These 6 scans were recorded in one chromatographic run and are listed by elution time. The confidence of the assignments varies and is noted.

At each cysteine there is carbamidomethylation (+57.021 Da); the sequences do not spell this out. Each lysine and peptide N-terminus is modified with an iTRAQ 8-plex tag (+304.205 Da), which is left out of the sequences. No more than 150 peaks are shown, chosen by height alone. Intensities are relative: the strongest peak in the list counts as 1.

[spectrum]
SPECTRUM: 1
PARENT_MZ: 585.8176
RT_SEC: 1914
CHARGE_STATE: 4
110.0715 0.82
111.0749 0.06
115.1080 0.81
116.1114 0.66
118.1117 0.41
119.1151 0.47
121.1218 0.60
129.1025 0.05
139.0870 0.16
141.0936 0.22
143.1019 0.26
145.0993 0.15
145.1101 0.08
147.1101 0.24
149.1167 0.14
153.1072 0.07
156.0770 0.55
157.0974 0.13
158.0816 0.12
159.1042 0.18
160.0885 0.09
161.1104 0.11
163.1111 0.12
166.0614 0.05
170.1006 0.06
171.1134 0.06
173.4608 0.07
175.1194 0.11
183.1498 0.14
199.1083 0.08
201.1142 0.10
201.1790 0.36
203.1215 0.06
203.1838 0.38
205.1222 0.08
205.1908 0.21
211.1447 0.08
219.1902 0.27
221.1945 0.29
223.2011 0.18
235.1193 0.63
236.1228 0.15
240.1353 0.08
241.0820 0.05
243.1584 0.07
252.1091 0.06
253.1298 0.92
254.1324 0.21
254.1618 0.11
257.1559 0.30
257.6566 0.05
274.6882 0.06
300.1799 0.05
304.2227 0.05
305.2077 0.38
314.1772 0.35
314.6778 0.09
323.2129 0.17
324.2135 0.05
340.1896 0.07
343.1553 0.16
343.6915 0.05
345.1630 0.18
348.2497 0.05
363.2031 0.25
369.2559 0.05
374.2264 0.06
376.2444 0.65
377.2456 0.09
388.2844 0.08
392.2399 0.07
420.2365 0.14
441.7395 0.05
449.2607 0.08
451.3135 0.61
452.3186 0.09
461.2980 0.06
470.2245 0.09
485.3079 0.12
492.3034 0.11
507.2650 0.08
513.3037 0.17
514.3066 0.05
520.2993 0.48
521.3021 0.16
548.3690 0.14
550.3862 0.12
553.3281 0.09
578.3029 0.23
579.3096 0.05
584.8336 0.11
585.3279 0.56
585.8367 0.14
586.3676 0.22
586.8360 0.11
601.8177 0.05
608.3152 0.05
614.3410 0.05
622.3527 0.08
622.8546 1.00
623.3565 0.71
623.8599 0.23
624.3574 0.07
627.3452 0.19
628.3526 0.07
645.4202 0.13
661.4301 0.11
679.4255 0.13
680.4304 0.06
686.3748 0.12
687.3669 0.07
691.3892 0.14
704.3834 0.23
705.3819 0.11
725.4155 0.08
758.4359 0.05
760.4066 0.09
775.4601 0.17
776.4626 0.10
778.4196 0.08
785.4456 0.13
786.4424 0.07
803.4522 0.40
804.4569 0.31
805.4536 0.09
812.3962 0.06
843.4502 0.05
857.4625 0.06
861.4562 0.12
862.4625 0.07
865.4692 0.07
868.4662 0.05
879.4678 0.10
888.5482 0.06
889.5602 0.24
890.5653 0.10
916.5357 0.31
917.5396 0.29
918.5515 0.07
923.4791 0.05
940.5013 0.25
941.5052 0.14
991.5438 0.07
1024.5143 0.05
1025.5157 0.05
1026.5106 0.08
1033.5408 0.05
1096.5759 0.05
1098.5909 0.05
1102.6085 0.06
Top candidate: AHNPTGVDPRPEQWK
Confidence in the match: 40%
Peak annotations: y(1) at 451.3135, y(5) at 991.5438, y(7)(2+) at 622.8546, y(12)(2+) at 857.4625, b(1) at 376.2444, b(2) at 513.3037, b(2)(2+) at 257.1559, b(3) at 627.3452, b(3)(2+) at 314.1772, b(6)(2+) at 441.7395, y(7)-NH3(2+) at 614.3410, a(1) at 348.2497, a(2) at 485.3079, int(PTGVD) at 470.2245, imm. H at 110.0715, cleaved tag at 305.2077, reporter at 115.1080, reporter at 116.1114, reporter at 118.1117, reporter at 119.1151, reporter at 121.1218, imm. H 13C at 111.0749, b(2)(2+) 13C at 257.6566, b(3)(2+) 13C at 314.6778, b(1) 13C at 377.2456, y(1) 13C at 452.3186, b(2) 13C at 514.3066, y(7)(2+) 13C at 623.3565, y(7)(2+) 13C2 at 623.8599, y(7)(2+) 13C3 at 624.3574, b(3) 13C at 628.3526

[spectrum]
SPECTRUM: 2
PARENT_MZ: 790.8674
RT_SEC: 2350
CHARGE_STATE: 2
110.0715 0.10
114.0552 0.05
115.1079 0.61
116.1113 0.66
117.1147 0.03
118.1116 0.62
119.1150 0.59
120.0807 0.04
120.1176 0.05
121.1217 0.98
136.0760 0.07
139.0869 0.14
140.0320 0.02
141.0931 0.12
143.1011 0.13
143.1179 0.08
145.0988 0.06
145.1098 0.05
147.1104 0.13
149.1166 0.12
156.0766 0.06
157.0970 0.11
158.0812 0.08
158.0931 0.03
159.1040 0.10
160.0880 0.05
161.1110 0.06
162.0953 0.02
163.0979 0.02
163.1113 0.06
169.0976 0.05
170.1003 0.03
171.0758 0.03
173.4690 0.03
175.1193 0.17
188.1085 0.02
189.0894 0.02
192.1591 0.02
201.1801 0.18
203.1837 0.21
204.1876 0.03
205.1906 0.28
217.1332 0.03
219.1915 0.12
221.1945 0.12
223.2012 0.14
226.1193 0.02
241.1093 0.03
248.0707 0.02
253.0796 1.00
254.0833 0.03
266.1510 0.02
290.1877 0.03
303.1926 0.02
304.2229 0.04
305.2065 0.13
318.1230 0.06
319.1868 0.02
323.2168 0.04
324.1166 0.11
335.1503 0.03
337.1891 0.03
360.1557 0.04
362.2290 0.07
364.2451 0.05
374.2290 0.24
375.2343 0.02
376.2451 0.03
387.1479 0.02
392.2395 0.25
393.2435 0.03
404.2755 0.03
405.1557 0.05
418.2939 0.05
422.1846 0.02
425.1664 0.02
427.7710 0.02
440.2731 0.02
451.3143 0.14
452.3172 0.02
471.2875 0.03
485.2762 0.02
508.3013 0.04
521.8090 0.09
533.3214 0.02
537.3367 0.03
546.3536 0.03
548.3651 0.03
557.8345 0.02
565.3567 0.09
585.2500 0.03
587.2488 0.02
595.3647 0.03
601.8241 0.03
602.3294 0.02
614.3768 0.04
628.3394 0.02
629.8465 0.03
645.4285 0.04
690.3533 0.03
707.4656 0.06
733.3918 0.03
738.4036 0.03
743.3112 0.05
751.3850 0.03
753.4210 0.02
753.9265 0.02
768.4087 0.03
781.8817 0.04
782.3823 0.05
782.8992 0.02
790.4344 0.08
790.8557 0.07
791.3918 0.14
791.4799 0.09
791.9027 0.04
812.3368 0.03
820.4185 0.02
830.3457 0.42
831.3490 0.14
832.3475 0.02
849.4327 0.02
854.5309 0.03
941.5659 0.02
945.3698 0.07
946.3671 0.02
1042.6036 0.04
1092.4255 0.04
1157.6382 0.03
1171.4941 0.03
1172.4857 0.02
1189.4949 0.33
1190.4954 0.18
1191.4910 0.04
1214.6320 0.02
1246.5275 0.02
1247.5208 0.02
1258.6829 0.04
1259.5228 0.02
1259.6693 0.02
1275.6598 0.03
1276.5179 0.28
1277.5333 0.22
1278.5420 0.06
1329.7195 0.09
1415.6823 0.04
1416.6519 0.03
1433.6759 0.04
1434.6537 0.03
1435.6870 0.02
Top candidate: SPFDSGTYSCR
Confidence in the match: 99%
PTMs: only the fixed ones
Formula: C60[13C]7H101N18[15N]O23S
Error: -2.6 ppm
Peptide ends: one end was not made by the enzyme
Peak annotations: y(1) at 175.1193, y(2) at 335.1503, y(3) at 422.1846, y(4) at 585.2500, y(6) at 743.3112, y(7) at 830.3457, y(8) at 945.3698, y(9) at 1092.4255, y(10) at 1189.4949, b(1) at 392.2395, b(4) at 751.3850, y(1)-NH3 at 158.0931, y(2)-NH3 at 318.1230, y(3)-NH3 at 405.1557, y(7)-H2O at 812.3368, y(10)-H2O at 1171.4941, b(2)-H2O at 471.2875, b(4)-H2O at 733.3918, b(5)-H2O at 820.4185, a(1) at 364.2451, int(PFD) at 360.1557, imm. Y at 136.0760, reporter at 115.1079, reporter at 116.1113, reporter at 117.1147, reporter at 118.1116, reporter at 119.1150, reporter at 120.1176, reporter at 121.1217, b(1) 13C at 393.2435, y(7) 13C at 831.3490, y(7) 13C2 at 832.3475, y(8) 13C at 946.3671, y(10) 13C at 1190.4954, y(10) 13C2 at 1191.4910

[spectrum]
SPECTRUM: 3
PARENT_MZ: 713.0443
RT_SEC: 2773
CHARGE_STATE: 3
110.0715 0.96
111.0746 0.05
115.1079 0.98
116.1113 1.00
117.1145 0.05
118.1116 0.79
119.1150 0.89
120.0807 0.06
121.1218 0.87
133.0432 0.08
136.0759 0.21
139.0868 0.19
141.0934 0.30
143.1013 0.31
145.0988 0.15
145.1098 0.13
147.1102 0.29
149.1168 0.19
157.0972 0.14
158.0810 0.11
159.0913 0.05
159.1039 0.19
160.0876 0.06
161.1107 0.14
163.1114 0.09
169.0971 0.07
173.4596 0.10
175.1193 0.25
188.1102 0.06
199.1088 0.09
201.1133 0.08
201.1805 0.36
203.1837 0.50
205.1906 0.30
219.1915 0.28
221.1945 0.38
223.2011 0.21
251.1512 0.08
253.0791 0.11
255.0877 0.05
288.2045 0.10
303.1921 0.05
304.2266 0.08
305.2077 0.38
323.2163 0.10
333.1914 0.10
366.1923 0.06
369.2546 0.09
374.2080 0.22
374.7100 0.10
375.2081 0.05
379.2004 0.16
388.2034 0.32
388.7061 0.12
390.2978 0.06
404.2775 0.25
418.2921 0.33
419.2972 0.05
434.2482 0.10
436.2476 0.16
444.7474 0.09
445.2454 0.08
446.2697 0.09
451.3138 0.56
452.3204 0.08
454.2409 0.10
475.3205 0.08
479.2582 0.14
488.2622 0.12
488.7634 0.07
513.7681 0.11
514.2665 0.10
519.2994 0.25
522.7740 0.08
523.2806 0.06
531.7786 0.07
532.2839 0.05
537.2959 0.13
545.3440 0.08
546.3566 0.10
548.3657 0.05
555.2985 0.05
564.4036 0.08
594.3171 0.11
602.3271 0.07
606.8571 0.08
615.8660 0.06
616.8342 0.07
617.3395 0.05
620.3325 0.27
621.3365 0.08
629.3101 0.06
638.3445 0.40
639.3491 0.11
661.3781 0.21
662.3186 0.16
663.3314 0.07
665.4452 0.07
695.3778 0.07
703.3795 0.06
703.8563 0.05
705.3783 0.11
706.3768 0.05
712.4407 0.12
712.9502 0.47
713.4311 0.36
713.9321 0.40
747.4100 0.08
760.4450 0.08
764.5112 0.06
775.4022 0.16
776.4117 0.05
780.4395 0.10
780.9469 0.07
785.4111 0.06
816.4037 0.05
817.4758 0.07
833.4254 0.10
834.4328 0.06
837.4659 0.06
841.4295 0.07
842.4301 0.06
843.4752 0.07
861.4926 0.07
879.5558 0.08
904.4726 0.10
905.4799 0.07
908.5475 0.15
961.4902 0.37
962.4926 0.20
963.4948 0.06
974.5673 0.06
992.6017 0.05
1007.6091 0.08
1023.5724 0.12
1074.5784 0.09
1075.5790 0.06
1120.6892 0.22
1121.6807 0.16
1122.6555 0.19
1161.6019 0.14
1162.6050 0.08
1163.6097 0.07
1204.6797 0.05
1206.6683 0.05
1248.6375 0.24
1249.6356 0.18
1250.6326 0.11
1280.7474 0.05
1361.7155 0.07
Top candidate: MTTHLSSLGAQCVIASR via the M+1 peak
Confidence in the match: 99%
PTMs: only the fixed ones
Formula: C82[13C]7H154N27[15N]O28S2
Peak annotations: y(1) at 175.1193, y(3) at 333.1914, y(4) at 446.2697, y(5) at 545.3440, y(6) at 705.3783, y(7) at 833.4254, y(8) at 904.4726, y(9) at 961.4902, y(10) at 1074.5784, y(11) at 1161.6019, y(12) at 1248.6375, y(13) at 1361.7155, b(1) at 436.2476, b(2) at 537.2959, b(3) at 638.3445, b(4) at 775.4022, b(4)(2+) at 388.2034, b(5)(2+) at 444.7474, b(6)(2+) at 488.2622, b(7)(2+) at 531.7786, b(9)(2+) at 616.8342, y(7)-NH3 at 816.4037, b(2)-H2O at 519.2994, b(3)-H2O at 620.3325, b(4)-H2O(2+) at 379.2004, b(6)-H2O(2+) at 479.2582, b(7)-H2O(2+) at 522.7740, a(4) at 747.4100, imm. H at 110.0715, imm. C(cam) at 133.0432, reporter at 115.1079, reporter at 116.1113, reporter at 117.1145, reporter at 118.1116, reporter at 119.1150, reporter at 121.1218, imm. H 13C at 111.0746, b(4)(2+) 13C at 388.7061, b(5)(2+) 13C at 445.2454, b(6)(2+) 13C at 488.7634, b(7)-H2O(2+) 13C at 523.2806, b(7)(2+) 13C at 532.2839, b(9)(2+) 13C at 617.3395, b(3)-H2O 13C at 621.3365, b(3) 13C at 639.3491, y(6) 13C at 706.3768, b(4) 13C at 776.4117, y(7) 13C at 834.4328, y(8) 13C at 905.4799, y(9) 13C at 962.4926, y(9) 13C2 at 963.4948, y(10) 13C at 1075.5790, y(11) 13C at 1162.6050, y(11) 13C2 at 1163.6097, y(12) 13C at 1249.6356, y(12) 13C2 at 1250.6326

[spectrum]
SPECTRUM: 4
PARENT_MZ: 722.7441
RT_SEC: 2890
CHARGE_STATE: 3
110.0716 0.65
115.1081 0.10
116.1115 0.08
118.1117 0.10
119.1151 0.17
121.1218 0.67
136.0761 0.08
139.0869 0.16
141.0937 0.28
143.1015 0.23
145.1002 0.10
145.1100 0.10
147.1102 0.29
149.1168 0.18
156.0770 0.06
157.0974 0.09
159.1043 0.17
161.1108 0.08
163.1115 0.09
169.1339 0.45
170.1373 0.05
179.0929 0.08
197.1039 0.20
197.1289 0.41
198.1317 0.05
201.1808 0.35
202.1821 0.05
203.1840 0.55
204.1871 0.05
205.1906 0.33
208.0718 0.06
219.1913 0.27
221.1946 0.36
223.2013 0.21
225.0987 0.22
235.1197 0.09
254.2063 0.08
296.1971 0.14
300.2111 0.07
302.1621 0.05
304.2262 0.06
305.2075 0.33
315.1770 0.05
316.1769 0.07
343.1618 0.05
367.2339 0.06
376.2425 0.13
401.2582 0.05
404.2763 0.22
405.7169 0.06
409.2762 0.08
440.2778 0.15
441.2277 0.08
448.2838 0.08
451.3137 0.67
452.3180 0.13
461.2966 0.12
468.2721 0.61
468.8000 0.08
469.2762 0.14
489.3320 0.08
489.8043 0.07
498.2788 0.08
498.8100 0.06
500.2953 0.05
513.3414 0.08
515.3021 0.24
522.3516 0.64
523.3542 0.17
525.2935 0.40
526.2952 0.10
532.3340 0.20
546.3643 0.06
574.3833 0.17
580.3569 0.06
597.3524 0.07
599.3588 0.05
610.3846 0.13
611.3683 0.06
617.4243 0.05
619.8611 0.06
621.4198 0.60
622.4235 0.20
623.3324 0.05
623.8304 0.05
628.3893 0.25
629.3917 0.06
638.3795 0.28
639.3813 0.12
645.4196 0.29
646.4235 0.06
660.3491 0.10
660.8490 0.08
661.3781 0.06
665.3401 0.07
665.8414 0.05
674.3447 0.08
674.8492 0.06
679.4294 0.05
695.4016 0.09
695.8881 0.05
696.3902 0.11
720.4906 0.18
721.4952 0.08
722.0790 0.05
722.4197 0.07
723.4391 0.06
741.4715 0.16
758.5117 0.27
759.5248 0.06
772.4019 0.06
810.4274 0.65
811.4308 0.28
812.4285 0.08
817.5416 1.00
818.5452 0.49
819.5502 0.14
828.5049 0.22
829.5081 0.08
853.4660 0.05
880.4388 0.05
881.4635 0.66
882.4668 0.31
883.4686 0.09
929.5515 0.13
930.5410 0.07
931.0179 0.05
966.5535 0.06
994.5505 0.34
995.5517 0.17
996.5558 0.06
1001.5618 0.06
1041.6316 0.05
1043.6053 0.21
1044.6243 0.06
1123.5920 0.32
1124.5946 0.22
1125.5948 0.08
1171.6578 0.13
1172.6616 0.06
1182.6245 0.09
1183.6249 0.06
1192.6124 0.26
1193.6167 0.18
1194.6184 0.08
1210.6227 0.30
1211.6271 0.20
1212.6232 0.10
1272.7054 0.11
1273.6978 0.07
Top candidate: YGIGDALESHPVVAK via the M+2 peak
Confidence in the match: 99%
PTMs: only the fixed ones
Formula: C84[13C]14H158N24[15N]2O28
Peak annotations: y(1) at 451.3137, y(2) at 522.3516, y(3) at 621.4198, y(4) at 720.4906, y(5) at 817.5416, y(5)(2+) at 409.2762, y(7) at 1041.6316, b(1) at 468.2721, b(2) at 525.2935, b(3) at 638.3795, b(4) at 695.4016, b(5) at 810.4274, b(6) at 881.4635, b(7) at 994.5505, b(8) at 1123.5920, b(9) at 1210.6227, b(10)(2+) at 674.3447, b(12)(2+) at 772.4019, b(9)-H2O at 1192.6124, b(10)-H2O(2+) at 665.3401, a(1) at 440.2778, a(3) at 610.3846, a(6) at 853.4660, a(7) at 966.5535, a(9) at 1182.6245, parent(3+) at 722.0790, int(PV-CO) at 169.1339, int(SH-CO) at 197.1039, int(PV) at 197.1289, int(SH) at 225.0987, int(HP) at 235.1197, int(PVV) at 296.1971, int(GIGD) at 343.1618, int(PVVA) at 367.2339, imm. H at 110.0716, imm. Y at 136.0761, reporter at 115.1081, reporter at 116.1115, reporter at 118.1117, reporter at 119.1151, reporter at 121.1218, int(PV-CO) 13C at 170.1373, int(PV) 13C at 198.1317, y(1) 13C at 452.3180, b(1) 13C at 469.2762, y(2) 13C at 523.3542, b(2) 13C at 526.2952, y(3) 13C at 622.4235, b(3) 13C at 639.3813, b(10)-H2O(2+) 13C at 665.8414, b(10)(2+) 13C at 674.8492, y(4) 13C at 721.4952, parent(3+) 13C at 722.4197, b(5) 13C at 811.4308, b(5) 13C2 at 812.4285, y(5) 13C at 818.5452, y(5) 13C2 at 819.5502, b(6) 13C at 882.4668, b(6) 13C2 at 883.4686, b(7) 13C at 995.5517, b(7) 13C2 at 996.5558, b(8) 13C at 1124.5946, b(8) 13C2 at 1125.5948, a(9) 13C at 1183.6249, b(9)-H2O 13C at 1193.6167, b(9)-H2O 13C2 at 1194.6184, b(9) 13C at 1211.6271, b(9) 13C2 at 1212.6232

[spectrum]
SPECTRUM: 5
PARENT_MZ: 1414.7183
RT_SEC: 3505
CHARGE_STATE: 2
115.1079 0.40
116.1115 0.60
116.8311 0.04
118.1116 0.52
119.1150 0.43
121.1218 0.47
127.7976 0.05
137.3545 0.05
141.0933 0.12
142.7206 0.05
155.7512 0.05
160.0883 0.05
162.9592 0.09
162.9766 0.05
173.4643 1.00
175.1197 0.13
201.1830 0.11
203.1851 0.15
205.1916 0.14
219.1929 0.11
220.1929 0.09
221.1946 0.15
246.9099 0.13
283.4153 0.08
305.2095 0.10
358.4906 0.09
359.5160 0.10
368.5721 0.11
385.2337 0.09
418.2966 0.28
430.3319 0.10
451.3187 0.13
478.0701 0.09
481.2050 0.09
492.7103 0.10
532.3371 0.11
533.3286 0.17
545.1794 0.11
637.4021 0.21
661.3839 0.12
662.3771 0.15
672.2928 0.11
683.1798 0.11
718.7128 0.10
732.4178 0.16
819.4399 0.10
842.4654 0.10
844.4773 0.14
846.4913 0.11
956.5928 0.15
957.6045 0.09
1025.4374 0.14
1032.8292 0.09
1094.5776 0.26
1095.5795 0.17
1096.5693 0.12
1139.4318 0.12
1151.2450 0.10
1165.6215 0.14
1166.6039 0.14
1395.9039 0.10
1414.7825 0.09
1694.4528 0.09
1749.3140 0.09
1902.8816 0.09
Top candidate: LNEASFQAPPGGNVCEVDWK via the M+2 peak
Confidence in the match: 85%
PTMs: only the fixed ones
Formula: C111[13C]14H192N32[15N]2O38S
Peak annotations: y(1) at 451.3187, y(2) at 637.4021, b(1) at 418.2966, b(2) at 532.3371, b(3) at 661.3839, b(4) at 732.4178, b(5) at 819.4399, b(7) at 1094.5776, b(8) at 1165.6215, reporter at 115.1079, reporter at 116.1115, reporter at 118.1116, reporter at 119.1150, reporter at 121.1218, b(7) 13C at 1095.5795

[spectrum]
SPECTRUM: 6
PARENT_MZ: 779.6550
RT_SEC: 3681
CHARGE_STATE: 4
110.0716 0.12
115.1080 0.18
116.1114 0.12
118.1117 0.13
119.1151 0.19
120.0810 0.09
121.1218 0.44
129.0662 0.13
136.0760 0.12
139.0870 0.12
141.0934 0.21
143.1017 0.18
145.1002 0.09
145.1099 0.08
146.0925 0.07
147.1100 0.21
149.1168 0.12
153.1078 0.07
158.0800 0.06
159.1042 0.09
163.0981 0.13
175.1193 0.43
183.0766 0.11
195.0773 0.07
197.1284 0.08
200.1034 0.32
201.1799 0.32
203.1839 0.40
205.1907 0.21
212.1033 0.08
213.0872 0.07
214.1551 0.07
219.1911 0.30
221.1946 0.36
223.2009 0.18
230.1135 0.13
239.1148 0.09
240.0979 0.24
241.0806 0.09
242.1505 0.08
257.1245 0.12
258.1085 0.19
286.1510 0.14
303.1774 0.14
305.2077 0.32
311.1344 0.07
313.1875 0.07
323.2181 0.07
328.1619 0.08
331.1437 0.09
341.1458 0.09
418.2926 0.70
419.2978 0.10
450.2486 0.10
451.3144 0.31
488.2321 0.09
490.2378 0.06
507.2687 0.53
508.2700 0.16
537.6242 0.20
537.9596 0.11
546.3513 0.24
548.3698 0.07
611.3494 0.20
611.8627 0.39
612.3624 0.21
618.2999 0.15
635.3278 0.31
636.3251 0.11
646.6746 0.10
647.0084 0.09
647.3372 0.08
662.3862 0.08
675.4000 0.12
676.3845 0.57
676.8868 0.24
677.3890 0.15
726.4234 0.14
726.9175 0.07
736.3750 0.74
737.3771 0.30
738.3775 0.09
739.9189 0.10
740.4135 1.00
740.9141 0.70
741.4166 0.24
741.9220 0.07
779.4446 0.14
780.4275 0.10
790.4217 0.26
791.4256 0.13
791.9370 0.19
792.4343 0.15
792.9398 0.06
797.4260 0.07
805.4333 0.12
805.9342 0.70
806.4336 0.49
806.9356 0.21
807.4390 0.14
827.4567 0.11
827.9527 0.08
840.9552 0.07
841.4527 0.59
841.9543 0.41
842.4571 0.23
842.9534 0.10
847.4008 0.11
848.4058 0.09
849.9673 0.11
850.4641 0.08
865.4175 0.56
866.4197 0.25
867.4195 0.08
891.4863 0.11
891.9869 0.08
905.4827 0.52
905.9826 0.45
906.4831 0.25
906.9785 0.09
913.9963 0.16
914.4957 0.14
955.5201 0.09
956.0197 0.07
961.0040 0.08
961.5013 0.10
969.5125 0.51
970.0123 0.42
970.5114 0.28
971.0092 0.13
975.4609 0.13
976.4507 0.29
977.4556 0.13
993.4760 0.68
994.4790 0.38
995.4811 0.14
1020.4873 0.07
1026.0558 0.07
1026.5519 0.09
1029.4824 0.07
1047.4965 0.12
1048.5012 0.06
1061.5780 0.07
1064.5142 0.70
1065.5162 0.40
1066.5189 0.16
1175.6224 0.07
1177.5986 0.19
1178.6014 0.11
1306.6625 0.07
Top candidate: LQEDKEQMAQQLAQETQGFQR via the M+1 peak
Confidence in the match: 99%
PTMs: only the fixed ones
Formula: C118[13C]14H216N38[15N]2O44S
Peak annotations: y(1) at 175.1193, y(2) at 303.1774, y(3) at 450.2486, y(4) at 507.2687, y(5) at 635.3278, y(6) at 736.3750, y(7) at 865.4175, y(8) at 993.4760, y(9) at 1064.5142, y(10) at 1177.5986, b(1) at 418.2926, b(2) at 546.3513, b(3) at 675.4000, b(4) at 790.4217, b(5)(2+) at 611.8627, b(6)(2+) at 676.3845, b(7)(2+) at 740.4135, b(8)(2+) at 805.9342, b(9)(2+) at 841.4527, b(10)(2+) at 905.4827, b(11)(2+) at 969.5125, b(12)(2+) at 1026.0558, b(13)(2+) at 1061.5780, y(2)-NH3 at 286.1510, y(4)-NH3 at 490.2378, y(5)-NH3 at 618.2999, y(7)-H2O at 847.4008, y(8)-H2O at 975.4609, y(8)-NH3 at 976.4507, y(8)-H2O(2+) at 488.2321, y(9)-NH3 at 1047.4965, b(8)-NH3(2+) at 797.4260, b(11)-NH3(2+) at 961.0040, int(AQ) at 200.1034, int(TQ-H2O) at 212.1033, int(QL-CO) at 214.1551, int(TQ) at 230.1135, int(QE-H2O) at 240.0979, int(QL) at 242.1505, int(QQ) at 257.1245, int(QE) at 258.1085, int(QLA) at 313.1875, int(AQQ) at 328.1619, int(QMA) at 331.1437, int(QEDK) at 805.4333, reporter at 115.1080, reporter at 116.1114, reporter at 118.1117, reporter at 119.1151, reporter at 121.1218, b(1) 13C at 419.2978, y(4) 13C at 508.2700, b(5)(2+) 13C at 612.3624, b(6)(2+) 13C at 676.8868, b(6)(2+) 13C2 at 677.3890, y(6) 13C at 737.3771, y(6) 13C2 at 738.3775, b(7)(2+) 13C at 740.9141, b(7)(2+) 13C2 at 741.4166, b(7)(2+) 13C3 at 741.9220, b(4) 13C at 791.4256, b(8)(2+) 13C at 806.4336, b(8)(2+) 13C2 at 806.9356, b(8)(2+) 13C3 at 807.4390, b(9)(2+) 13C at 841.9543, b(9)(2+) 13C2 at 842.4571, b(9)(2+) 13C3 at 842.9534, y(7)-H2O 13C at 848.4058, y(7) 13C at 866.4197, y(7) 13C2 at 867.4195, b(10)(2+) 13C at 905.9826, b(10)(2+) 13C2 at 906.4831, b(10)(2+) 13C3 at 906.9785, b(11)-NH3(2+) 13C at 961.5013, b(11)(2+) 13C at 970.0123, b(11)(2+) 13C2 at 970.5114, b(11)(2+) 13C3 at 971.0092, y(8)-NH3 13C at 977.4556, y(8) 13C at 994.4790, y(8) 13C2 at 995.4811, b(12)(2+) 13C at 1026.5519, y(9)-NH3 13C at 1048.5012, y(9) 13C at 1065.5162, y(9) 13C2 at 1066.5189, y(10) 13C at 1178.6014

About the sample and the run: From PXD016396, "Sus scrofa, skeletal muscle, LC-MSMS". Biological source: Sus scrofa domesticus. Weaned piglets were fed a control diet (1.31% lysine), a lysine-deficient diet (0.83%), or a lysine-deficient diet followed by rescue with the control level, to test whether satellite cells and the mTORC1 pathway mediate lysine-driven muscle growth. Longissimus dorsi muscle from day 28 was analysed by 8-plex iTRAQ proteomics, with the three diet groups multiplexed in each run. Muscle lysed in SDS/urea buffer with PMSF, reduced with TCEP, alkylated with iodoacetamide, trypsin digested, iTRAQ 8-plex labelled, pooled and fractionated; nano-LC-MS/MS on an Orbitrap instrument. Sample conditions: run type: fraction series; strain: Duroc x Landrace x Large White crossbred; material: longissimus dorsi skeletal muscle; multiplexed diets: control (1.31% lysine), lysine deficiency (0.83% lysine), lysine rescue, pooled reference; fraction: 14. Digest: trypsin. MS instrument: Orbitrap Fusion | fragmentation: HCD.